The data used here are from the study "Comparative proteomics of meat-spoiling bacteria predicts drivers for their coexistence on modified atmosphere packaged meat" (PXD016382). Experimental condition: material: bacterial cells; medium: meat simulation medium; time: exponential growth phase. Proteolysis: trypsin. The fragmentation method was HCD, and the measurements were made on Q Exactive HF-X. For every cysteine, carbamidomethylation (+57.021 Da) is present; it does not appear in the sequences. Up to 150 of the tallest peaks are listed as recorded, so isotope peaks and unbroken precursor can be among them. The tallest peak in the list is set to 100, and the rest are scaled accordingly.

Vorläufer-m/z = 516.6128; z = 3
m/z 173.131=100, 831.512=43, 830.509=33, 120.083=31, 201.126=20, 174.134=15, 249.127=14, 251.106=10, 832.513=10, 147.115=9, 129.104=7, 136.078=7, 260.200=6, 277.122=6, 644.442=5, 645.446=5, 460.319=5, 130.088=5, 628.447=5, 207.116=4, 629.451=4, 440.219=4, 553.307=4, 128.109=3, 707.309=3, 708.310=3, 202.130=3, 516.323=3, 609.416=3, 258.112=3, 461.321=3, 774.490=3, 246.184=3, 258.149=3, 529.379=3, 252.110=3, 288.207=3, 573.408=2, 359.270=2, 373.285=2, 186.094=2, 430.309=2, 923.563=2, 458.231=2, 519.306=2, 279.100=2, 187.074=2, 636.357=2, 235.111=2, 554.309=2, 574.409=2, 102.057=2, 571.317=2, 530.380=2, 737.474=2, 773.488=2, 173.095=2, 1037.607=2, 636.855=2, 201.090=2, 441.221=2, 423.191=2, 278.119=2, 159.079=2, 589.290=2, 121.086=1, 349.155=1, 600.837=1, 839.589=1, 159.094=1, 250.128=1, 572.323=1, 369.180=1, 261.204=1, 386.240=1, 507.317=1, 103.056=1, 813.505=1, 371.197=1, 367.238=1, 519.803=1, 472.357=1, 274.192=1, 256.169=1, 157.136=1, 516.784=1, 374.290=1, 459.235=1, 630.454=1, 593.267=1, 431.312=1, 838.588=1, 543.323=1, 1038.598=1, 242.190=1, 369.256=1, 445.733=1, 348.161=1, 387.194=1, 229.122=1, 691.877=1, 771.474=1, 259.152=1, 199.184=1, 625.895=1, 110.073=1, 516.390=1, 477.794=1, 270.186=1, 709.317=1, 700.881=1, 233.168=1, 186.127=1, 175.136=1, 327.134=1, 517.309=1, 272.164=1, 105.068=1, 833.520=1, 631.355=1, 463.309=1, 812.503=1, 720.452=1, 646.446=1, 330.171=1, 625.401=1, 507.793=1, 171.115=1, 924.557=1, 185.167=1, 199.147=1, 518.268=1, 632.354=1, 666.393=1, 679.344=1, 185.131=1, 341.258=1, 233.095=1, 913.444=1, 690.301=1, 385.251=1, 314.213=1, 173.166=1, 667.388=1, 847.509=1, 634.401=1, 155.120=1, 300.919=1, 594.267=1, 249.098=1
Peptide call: FEAYNWQHILVK (prob. 99%)
PTMs: none; Calculated mass: 1546.7932 Da; Backbone bonds with an ion: 11 of 11; Neutral mass: 1546.817 Da
Fragment assignments: y1 = 147.115, y2 = 246.184, y3 = 359.270, y4 = 472.357, y5 = 609.416, y6 = 737.474, y7 = 923.563, y8 = 1037.607, y8^2 = 519.306, y9^2 = 600.837, y10^2 = 636.357, y11^2 = 700.881, b2 = 277.122, b3 = 348.161, y1-H2O = 129.104, y1-NH3 = 130.088, y3-H2O = 341.258, y6-NH3 = 720.452, y11-H2O^2 = 691.877, a2 = 249.127, internal AYN = 349.155, internal HILV = 463.309, Imm-E = 102.057, Imm-H = 110.073, Imm-F = 120.083, Imm-Y = 136.078, Imm-W = 159.094, Imm-F+i = 121.086, a2+i = 250.128, y8^2+i = 519.803, y10^2+i = 636.855
Likely also present: SIGEAISILK, 2+, precursor 515.82. Ions: b2 = 201.126, b3 = 258.149, y2 = 260.200, y3 = 373.285, b4 = 387.194, b5 = 458.231, y4 = 460.319, b6 = 571.317, y5 = 573.408, y6 = 644.442, y7 = 773.488, y8 = 830.509